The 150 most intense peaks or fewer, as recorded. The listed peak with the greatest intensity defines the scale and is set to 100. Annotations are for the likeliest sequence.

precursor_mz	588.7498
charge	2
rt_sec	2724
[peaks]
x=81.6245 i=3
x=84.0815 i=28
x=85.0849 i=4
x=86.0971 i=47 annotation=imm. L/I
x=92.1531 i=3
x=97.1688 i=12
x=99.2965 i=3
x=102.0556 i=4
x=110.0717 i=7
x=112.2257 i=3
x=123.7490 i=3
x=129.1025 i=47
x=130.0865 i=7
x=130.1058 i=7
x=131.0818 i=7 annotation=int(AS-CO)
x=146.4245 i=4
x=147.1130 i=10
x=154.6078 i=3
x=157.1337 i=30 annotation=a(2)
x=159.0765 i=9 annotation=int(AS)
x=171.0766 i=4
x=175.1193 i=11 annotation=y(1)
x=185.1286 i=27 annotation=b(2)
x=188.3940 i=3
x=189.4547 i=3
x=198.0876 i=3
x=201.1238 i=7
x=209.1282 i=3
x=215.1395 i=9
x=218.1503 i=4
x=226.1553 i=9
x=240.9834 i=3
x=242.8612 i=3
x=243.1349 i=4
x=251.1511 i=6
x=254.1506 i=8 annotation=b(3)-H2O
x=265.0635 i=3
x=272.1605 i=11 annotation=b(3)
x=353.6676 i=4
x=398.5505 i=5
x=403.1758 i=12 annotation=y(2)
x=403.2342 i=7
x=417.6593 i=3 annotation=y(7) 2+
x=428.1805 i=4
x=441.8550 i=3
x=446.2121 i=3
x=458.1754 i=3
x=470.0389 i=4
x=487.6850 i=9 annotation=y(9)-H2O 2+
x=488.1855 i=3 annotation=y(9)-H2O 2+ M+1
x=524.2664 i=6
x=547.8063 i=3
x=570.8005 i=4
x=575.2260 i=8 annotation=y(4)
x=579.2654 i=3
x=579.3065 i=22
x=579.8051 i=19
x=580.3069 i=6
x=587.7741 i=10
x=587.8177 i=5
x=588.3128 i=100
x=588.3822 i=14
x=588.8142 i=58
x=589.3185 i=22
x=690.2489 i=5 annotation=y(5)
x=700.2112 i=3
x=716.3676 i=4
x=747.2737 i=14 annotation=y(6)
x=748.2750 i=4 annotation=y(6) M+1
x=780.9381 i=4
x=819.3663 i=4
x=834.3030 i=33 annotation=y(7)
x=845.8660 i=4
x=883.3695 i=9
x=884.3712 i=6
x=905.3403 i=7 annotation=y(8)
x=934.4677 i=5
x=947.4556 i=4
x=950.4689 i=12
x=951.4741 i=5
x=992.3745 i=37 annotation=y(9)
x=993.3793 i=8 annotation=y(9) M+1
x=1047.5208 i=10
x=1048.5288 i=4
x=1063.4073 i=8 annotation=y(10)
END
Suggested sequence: LASASGDGDC[Nethylmaleimide]R, probability 0.99
Molecular formula: C45H73N15O20S | Precursor error: -2.3 ppm | Organism: Drosophila melanogaster | Measured neutral mass: 1175.485 Da | Residues the ladder does not order: G8-D9

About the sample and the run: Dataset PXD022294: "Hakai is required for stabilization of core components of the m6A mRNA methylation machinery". The sample was obtained from Drosophila melanogaster. Sample conditions: strain: S2R+; material: cells; genotype: control knockdown (lacZ dsRNA). Proteolysis was carried out with trypsin. Spectra from Q Exactive Plus, fragmentation method HCD.